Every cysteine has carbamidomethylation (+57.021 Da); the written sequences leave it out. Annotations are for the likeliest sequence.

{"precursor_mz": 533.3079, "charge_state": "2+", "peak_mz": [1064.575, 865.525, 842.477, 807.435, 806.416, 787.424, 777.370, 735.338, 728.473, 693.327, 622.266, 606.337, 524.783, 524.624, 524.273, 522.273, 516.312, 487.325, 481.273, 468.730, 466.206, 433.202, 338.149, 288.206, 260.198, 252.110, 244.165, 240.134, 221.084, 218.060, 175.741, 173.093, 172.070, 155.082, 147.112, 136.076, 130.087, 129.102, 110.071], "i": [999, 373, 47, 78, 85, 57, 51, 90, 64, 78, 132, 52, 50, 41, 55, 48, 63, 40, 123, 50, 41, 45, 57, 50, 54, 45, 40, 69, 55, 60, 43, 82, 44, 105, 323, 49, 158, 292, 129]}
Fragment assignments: 147.112 [y1 +K], 260.198 [y2 +I], 487.325 [y4 +NL], 244.165 [y4(2+)], 728.473 [y6 +QI], 865.525 [y7 +H], 338.149 [b3 +AEH], 466.206 [b4 +Q], 693.327 [b6 +IN], 806.416 [b7 +L], 129.102 [y1-18], 130.087 [y1-17], 173.093 [a2], 524.783 [precursor-17(2+)], 110.071 [immonium H]
Proposed peptides:
1) AEHQINLIK (0.99)
Theoretical neutral mass: 1064.5978 Da
Precursor error: +3.2 ppm
Share of listed intensity explained: 43%
Cleavages seen: 7 of 8
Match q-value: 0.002
Specificity: one end was not made by the enzyme
Residues whose order the peaks leave open: A1-E2

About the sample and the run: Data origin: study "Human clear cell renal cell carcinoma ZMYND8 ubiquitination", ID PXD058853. Biological source: Homo sapiens. The study asks how the ubiquitin ligase adaptor SPOP modifies ZMYND8 in clear cell renal cell carcinoma and drives mTOR inhibitor resistance. For this dataset, tagged ZMYND8 was co-expressed with ubiquitin and SPOP in 293T cells and immunopurified (anti-HA or anti-Flag) to map ubiquitination sites. Experimental condition: strain: HEK293T; material: cell lysate immunoprecipitate; genotype: overexpression of tagged ZMYND8, ubiquitin and SPOP. The peptides result from digestion with trypsin. Data acquired on LTQ Orbitrap Elite. The software merged each recognised isotope cluster into one peak at charge 1.